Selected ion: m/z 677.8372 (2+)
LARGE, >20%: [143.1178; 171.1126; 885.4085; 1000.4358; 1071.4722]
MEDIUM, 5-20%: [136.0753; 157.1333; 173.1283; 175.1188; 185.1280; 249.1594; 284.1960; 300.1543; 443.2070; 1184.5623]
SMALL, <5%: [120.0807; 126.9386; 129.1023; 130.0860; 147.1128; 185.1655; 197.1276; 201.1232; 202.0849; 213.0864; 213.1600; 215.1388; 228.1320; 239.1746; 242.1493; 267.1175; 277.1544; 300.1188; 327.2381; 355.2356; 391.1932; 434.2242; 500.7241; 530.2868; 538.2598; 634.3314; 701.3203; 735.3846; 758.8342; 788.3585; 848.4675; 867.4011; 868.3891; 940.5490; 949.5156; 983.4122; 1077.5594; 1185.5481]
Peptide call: AVIADPSYFSER [firm]
PTMs: none
Elemental formula: C61H91N15O20
Theoretical neutral mass: 1353.6565 Da
Precursor error: +2.5 ppm
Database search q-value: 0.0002
Observed mass: 1353.660 Da
Labelled peaks:
m/z 120.0807: immonium F
m/z 136.0753: immonium Y
m/z 143.1178: a2+
m/z 157.1333: IA-CO internal
m/z 171.1126: b2+
m/z 175.1188: y1+
m/z 185.1280: IA internal
m/z 185.1655: VI-CO internal
m/z 213.0864: DP internal
m/z 213.1600: VI internal
m/z 284.1960: b3+
m/z 300.1188: DPS internal
m/z 300.1543: IAD internal
m/z 327.2381: a4+
m/z 355.2356: b4+
m/z 391.1932: y3+
m/z 443.2070: y7++
m/z 500.7241: y8++
m/z 538.2598: y4+
m/z 701.3203: y5+
m/z 788.3585: y6+
m/z 867.4011: y7-H2O+
m/z 868.3891: y7-NH3+
m/z 885.4085: y7+
m/z 983.4122: y8-NH3+
m/z 1000.4358: y8+
m/z 1071.4722: y9+
m/z 1184.5623: y10+

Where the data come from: Proteins were subjected to digestion with trypsin. Fragmented by HCD.